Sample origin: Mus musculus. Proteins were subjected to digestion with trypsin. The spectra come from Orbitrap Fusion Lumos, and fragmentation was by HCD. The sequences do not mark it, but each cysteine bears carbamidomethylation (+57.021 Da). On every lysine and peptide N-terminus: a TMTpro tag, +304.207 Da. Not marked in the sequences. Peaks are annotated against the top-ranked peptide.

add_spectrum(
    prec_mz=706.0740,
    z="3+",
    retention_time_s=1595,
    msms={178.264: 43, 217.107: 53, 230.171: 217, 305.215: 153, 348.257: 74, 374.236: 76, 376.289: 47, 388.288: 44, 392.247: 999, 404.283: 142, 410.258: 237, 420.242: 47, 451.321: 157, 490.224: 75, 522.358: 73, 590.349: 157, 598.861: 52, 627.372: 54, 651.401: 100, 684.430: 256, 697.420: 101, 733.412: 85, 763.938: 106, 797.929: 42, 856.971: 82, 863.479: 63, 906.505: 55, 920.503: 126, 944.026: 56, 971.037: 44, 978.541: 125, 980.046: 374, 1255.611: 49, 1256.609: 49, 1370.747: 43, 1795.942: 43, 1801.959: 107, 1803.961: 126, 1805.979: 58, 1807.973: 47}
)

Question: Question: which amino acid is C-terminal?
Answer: It is lysine (K).

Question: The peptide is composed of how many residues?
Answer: The peptide has 12 residues.

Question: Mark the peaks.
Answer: 451.321 y1+ +K, 522.358 y2+ +A, 651.401 y3+ +E, 863.479 y5+ +PD, 920.503 y6+ +G, 763.938 y9++ +SSK, 856.971 y11++ +AD, 404.283 b1+ +V, 590.349 b3+ +AD, 598.861 b6++ +SSK, 627.372 b7++ +G, 733.412 b9++ +PD, 797.929 b10++ +E, 376.289 a1+, 305.215 tag ion

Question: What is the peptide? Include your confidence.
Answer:
#1 VADSSKGPDEAK	very high, 99%